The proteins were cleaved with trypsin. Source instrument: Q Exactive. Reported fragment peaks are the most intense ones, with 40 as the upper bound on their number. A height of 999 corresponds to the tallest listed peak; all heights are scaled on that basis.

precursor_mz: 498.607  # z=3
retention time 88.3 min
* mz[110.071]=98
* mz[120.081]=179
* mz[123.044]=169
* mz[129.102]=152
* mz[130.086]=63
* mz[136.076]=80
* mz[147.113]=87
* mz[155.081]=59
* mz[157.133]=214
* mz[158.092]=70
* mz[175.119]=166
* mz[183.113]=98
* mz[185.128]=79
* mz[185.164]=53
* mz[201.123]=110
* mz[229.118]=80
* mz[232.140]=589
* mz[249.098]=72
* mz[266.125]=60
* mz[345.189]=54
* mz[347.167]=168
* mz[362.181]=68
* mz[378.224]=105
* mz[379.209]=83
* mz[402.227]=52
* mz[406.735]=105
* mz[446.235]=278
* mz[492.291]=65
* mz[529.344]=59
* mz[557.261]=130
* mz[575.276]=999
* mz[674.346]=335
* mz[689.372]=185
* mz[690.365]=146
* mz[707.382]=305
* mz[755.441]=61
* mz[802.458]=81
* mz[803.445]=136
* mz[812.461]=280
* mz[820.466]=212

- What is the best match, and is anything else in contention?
  #1 QHLLTNLVEVDGR: 0.99

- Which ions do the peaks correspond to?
  immonium H at 110.07, y1-NH3 at 158.09, y1 at 175.12, int(VE-CO) at 201.12, int(VE) at 229.12, y2 at 232.14, b2-NH3 at 249.10, b2 at 266.13, b6-H2O++ at 345.19, y3 at 347.17, b3-NH3 at 362.18, b3 at 379.21, b7-NH3++ at 402.23, y4 at 446.24, b4 at 492.29, y5 at 575.28, y6 at 674.35, b6-H2O at 689.37, b6 at 707.38, b7-H2O at 802.46, b7-NH3 at 803.45, b7 at 820.47